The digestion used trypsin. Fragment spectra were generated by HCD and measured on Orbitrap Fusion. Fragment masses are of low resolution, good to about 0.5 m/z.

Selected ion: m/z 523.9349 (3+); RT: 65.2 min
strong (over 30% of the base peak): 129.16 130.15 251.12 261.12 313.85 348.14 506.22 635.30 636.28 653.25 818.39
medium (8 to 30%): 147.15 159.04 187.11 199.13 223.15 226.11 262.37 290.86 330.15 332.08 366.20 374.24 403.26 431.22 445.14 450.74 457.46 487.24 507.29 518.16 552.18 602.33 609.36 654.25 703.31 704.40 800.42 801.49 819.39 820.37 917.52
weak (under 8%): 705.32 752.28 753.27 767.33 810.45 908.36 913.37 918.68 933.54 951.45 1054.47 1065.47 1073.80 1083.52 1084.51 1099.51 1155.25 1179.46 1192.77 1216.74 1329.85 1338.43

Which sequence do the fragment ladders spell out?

The precursor at m/z 523.9349, charge 3+, has a neutral mass of 1568.783 Da.

The y-ion series, read from the C-terminus, with a start of 19.018 (water plus a proton):
y1 147.15: +128.13 = K/Q
y2 261.12: +113.97 = N
y3 374.24: +113.12 = L/I
y4 487.24: +113.00 = L/I
y5 602.33: +115.09 = D
y7 818.39: +216.06 = a gap consistent with C + L/I, or D + T, or E + S
y8 917.52: +99.13 = V
Step from the final y ion to the whole peptide (MH+): 652.27 = an open gap

b series, read from the N-terminus, starting from a proton (1.007):
b2 251.12: +250.11 = a gap consistent with C + F, or C + M(+15.99), or H + L/I, or S + Y
b3 366.20: +115.08 = D
b4 552.18: +185.98 = W
b5 653.25: +101.07 = T
b6 752.28: +99.03 = V
b ion 1083.52: +331.24 = an open gap

Partial sequence: <gap 250.11>DWTV<gap 216.06>DLLN(K/Q). I and L are not distinguished.

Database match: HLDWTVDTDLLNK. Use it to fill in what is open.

HL accounts for the 250.11 gap (calc. 250.143).
DT accounts for the 216.06 gap (calc. 216.075).
Whole peptide: calculated 1568.783 Da, measured 1568.783.

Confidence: near certain
Fragment assignments:
ion	m/z
y1-H2O+	129.16
y1+	147.15
immonium W	159.04
a2+	223.15
b2+	251.12
y2+	261.12
b3-H2O+	348.14
b3+	366.20
y3+	374.24
y8-NH3++ or y8-H2O++	450.74
y4+	487.24
prec-H2O+++	518.16
b4+	552.18
y5+	602.33
b5-H2O+	635.30
b5-H2O+ iso1	636.28
b5+	653.25
y6+ or b12-H2O++	703.31
b6+	752.28
y7-H2O+	800.42
y7+	818.39
y7+ iso1	819.39
y8+	917.52
y8+ iso1	918.68
b9-H2O+	1065.47
b9+	1083.52